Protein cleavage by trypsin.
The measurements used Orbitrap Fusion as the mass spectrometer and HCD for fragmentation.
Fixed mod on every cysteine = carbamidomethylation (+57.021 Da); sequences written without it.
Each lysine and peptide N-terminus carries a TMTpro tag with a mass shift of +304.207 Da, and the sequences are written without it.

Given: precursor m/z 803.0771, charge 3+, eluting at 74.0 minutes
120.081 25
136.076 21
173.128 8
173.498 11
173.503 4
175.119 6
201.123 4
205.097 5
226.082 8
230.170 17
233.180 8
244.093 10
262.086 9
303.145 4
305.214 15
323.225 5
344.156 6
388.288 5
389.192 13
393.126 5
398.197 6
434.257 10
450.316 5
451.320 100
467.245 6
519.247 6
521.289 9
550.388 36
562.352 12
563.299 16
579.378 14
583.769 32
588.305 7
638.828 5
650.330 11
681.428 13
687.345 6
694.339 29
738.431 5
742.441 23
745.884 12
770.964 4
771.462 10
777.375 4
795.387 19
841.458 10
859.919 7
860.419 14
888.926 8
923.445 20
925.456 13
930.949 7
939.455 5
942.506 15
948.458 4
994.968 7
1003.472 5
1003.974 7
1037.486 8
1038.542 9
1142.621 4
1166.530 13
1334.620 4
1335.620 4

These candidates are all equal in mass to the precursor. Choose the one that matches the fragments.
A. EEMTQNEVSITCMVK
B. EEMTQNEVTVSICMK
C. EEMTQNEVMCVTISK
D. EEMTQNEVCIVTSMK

A
b and y ions matched in the spectrum: 13 for A, 11 for B, 9 for C and 9 for D.

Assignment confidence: 0.99
Peak identities:
173.128 int(SI-CO)
201.123 int(SI)
226.082 int(NE-H2O)
244.093 int(NE)
262.086 int(TC)
305.214 cleaved tag
344.156 int(TQN)
393.126 int(TCM)
434.257 b1
451.320 y1
550.388 y2
563.299 b2
681.428 y3
694.339 b3
777.375 b4-H2O
795.387 b4
841.458 y4
923.445 b5
942.506 y5
1037.486 b6
1142.621 y7
1166.530 b7
1334.620 b9-H2O
1335.620 b9-H2O isotope